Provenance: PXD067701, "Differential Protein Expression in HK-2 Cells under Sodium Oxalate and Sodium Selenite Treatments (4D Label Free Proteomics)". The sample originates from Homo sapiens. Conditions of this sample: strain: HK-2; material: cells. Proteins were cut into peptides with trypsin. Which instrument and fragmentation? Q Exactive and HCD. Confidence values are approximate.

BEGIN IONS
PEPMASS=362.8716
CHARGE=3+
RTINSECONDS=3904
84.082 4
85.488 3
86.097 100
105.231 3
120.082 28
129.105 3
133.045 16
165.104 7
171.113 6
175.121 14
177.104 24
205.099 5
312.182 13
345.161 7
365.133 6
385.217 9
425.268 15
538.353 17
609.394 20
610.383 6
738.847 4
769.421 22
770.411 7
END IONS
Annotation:
175.12 y1
312.18 y2
425.27 y3
538.35 y4
609.39 y5
769.42 y6
385.22 y6(2+)
171.11 b2
177.10 int. GF-CO
205.10 int. GF
345.16 int. C[Carbamidomethyl]AL
365.13 int. GFC[Carbamidomethyl]
86.10 imm L/I
120.08 imm F
133.05 imm C(cam)
Suggested sequence: LGFC[Carbamidomethyl]ALIHR
Conf.: secure, 99%
Elemental formula: C49H79N15O11S
Calculated mass: 1085.5804 Da
Precursor mass error: +11.5 ppm
Share of listed intensity explained: 89%
Cleavages seen: 7 of 8
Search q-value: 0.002
From protein: Alpha-actinin-1 (ACTN1, P12814)
Residues: 177-185
Protein's organism: Homo sapiens
Neutral mass: 1085.593 Da
Specificity: one end was not made by the enzyme